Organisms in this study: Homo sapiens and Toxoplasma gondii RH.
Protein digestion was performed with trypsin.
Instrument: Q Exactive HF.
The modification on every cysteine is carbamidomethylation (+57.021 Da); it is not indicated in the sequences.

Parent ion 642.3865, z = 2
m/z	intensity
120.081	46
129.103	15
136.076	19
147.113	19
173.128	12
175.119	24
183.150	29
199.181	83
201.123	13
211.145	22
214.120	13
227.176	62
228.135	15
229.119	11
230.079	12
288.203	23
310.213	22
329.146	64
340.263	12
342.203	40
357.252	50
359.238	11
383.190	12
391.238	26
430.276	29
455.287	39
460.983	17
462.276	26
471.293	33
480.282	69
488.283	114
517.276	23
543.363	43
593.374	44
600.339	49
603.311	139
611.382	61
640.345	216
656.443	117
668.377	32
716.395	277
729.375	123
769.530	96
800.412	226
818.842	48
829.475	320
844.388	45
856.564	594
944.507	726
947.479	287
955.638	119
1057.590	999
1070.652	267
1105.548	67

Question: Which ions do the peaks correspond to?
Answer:
  175.119 y(1)
  288.203 y(2)
  359.238 y(3)
  430.276 y(4)
  543.363 y(5)
  656.443 y(6)
  769.530 y(7)
  856.564 y(8)
  955.638 y(9)
  1070.652 y(10)
  214.120 b(2)
  329.146 b(3)

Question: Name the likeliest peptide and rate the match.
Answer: VNDVSLLLAALR - 0.99
Probably co-isolated: LLLDILDAELR [z=2] - b(2) 227.176, b(3) 340.263, b(4) 455.287, y(4) 488.283, y(5) 603.311, y(6) 716.395, y(7) 829.475, y(8) 944.507, y(9) 1057.590